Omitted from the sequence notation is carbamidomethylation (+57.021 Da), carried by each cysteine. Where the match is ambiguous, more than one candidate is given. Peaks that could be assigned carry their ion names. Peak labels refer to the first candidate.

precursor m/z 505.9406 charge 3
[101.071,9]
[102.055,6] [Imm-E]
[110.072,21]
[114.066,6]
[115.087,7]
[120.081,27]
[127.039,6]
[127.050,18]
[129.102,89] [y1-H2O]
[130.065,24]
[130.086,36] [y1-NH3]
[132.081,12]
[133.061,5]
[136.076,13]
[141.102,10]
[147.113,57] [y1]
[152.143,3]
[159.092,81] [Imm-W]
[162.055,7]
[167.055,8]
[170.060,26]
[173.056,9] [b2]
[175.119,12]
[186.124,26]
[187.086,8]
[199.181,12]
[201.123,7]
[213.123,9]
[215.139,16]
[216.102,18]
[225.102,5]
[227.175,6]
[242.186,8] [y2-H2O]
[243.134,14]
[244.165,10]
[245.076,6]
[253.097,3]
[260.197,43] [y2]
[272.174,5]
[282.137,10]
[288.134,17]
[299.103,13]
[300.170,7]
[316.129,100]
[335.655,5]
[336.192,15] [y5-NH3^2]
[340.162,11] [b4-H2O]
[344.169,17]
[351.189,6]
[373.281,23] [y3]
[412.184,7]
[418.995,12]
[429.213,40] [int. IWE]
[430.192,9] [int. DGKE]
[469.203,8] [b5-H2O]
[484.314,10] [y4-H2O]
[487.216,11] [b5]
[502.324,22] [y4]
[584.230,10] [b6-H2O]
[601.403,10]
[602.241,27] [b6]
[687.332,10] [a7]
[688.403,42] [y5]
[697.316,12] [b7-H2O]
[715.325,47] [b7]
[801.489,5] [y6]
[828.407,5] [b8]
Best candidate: GDGKEDLIWEILK (prob. 0.99)
PTMs: none; Calculated mass: 1514.7981 Da; Intensity explained: 53%; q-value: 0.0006; Measured neutral mass: 1514.800 Da

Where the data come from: Species of origin: Rattus norvegicus. Sample conditions: method: nanoLC-MS/MS, data-dependent acquisition, label-free. The digestion used trypsin.